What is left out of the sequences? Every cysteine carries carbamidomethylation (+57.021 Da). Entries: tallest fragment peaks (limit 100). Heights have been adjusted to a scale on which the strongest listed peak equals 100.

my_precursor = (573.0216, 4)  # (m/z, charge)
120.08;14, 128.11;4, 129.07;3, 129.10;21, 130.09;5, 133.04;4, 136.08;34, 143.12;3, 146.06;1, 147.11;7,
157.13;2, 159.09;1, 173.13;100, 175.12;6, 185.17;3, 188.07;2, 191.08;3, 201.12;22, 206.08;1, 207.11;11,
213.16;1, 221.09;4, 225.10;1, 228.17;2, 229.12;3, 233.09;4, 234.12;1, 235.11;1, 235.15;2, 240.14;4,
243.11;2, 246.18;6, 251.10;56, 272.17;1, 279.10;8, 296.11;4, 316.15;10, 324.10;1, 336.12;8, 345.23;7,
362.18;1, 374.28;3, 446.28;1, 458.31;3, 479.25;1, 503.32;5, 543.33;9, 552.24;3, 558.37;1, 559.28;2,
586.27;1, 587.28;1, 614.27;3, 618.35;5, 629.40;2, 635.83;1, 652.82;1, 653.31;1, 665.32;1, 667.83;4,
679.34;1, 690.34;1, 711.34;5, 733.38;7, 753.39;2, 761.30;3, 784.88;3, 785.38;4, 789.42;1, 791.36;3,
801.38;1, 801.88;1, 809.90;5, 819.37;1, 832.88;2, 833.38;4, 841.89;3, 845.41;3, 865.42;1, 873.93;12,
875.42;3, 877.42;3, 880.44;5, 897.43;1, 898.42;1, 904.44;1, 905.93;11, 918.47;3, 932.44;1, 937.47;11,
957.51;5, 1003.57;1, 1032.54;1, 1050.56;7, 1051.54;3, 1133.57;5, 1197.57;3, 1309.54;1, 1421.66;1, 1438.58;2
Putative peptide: SLDYGANFSHM(ox)LGFDDEKVK - near certain
PTMs: oxidation on M11 | Formula: C101H149N25O34S | Calculated mass: 2288.0419 Da | Intensity explained: 76% | Cleavages seen: 18 of 19 | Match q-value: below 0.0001 | Precursor neutral mass: 2288.057 Da
Fragment annotation: a2 at 173.13, internal DY-CO at 251.10, Imm-Y at 136.08, b2 at 201.12, y1-H2O at 129.10, Imm-F at 120.08, y16-CH4SO 2+ at 873.93, y8 at 937.47, internal FS-CO at 207.11, y16 2+ at 905.93, b3 at 316.15, internal DY at 279.10, internal DYG at 336.12, y9 at 1050.56, y6 at 733.38, y1 at 147.11, y2 at 246.18, y4 at 503.32, y7 at 880.44, y5 at 618.35, y12 2+ at 711.34, y1-NH3 at 130.09, y14-CH4SO 2+ at 809.90, y11 2+ at 667.83, y13 2+ iso1 at 785.38, internal YG at 221.09, y14-NH3 2+ at 833.38, y3 at 374.28, y13 2+ at 784.88, y14 2+ at 841.89, y15 2+ at 877.42, internal LD at 229.12, y15-CH4SO 2+ at 845.41, y10 at 1197.57, internal GA at 129.07, internal GAN at 243.11, y2-H2O at 228.17, y14-H2O 2+ at 832.88, y12-CH4SO 2+ at 679.34, internal SH at 225.10, y11-CH4SO 2+ at 635.83, internal FS at 235.11, y12 at 1421.66, y9-H2O at 1032.54

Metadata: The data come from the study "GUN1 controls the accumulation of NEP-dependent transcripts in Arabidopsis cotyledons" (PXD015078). The sample material stems from Arabidopsis thaliana. Experimental condition: strain: Col-0; genotype: wild type; material: seedlings (cotyledons); treatment: none (no lincomycin); time: 6 days after sowing; extract: soluble protein fraction. The digestion used trypsin. Spectrometer: Q Exactive.